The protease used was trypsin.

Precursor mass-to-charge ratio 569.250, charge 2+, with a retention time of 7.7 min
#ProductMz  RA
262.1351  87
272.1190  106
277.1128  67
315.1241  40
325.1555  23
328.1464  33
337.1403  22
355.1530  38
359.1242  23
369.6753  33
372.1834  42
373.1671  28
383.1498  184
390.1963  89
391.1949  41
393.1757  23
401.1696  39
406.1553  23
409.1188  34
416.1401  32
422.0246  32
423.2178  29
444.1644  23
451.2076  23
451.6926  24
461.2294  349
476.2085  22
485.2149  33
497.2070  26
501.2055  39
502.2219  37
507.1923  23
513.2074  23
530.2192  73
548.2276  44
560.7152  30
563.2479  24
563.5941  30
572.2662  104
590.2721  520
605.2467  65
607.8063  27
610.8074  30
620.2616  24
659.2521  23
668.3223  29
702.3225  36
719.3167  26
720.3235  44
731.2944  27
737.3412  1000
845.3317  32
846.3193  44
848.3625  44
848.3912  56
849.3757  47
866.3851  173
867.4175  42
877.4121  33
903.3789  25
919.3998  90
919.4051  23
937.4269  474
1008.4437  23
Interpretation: EAAEFEAQDK, 99%
Modified residues: none | Cleavages seen: 8 of 9 | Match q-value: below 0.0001 | Neutral mass: 1136.485 Da | Residues the ladder does not order: D9-K10
Peak identities: 737.34 [y6] | 590.27 [y5] | 937.43 [y8] | 461.23 [y4] | 383.15 [b4-H2O] | 866.39 [y7] | 272.12 [b3] | 572.27 [y5-H2O] | 390.20 [y3] | 262.14 [y2] | 530.22 [b5-H2O] | 848.39 [y7-H2O] | 849.38 [y7-NH3] | 548.23 [b5] | 720.32 [y6-NH3] | 372.18 [y3-H2O] | 315.12 [internal AQD] | 401.17 [b4] | 373.17 [y3-NH3] | 719.32 [y6-H2O] | 406.16 [internal EFE] | 444.16 [internal EAQD] | 659.25 [b6-H2O] | 919.41 [y8-H2O] | 1008.44 [y9] | 476.21 [internal FEAQ]